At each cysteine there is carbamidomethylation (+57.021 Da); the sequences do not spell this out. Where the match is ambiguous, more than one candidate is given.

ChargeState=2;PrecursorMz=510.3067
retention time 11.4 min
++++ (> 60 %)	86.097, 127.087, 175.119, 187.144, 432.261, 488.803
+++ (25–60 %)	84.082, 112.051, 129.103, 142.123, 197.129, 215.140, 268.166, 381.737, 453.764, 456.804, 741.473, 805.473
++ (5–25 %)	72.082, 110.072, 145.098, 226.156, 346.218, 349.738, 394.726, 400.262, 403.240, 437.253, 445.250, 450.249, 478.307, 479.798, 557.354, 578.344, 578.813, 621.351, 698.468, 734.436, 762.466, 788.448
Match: LTALK[+43.0058]M[+15.9949]KR - 55%; else LTALKM[+15.9949]K[+43.0058]R - 30%
These differ only in where the modification sits.
From protein: Periplasmic heavy metal sensor (NITINOP_2655, A0A0S4KYV7); Organism: Candidatus Nitrospira; Precursor neutral mass: 1018.599 Da
Interpreted peaks for the first candidate: 84.082 is immonium K-NH3, 86.097 is immonium L/I, 175.119 is y1, 187.144 is a2, 197.129 is b2-H2O, 215.140 is b2, 268.166 is b3-H2O, 394.726 is y6-NH3^2, 403.240 is y6^2, 445.250 is y7-NH3^2, 450.249 is y3, 453.764 is y7^2, 478.307 is prec-CH4SO^2, 557.354 is y4-CH4SO, 621.351 is y4, 734.436 is y5, 741.473 is y6-CH4SO, 788.448 is y6-NH3, 805.473 is y6

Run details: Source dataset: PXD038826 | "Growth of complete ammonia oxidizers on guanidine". Organism: Candidatus Nitrospira inopinata. The protease here was trypsin. Instrument: Q Exactive HF (fragmentation by HCD).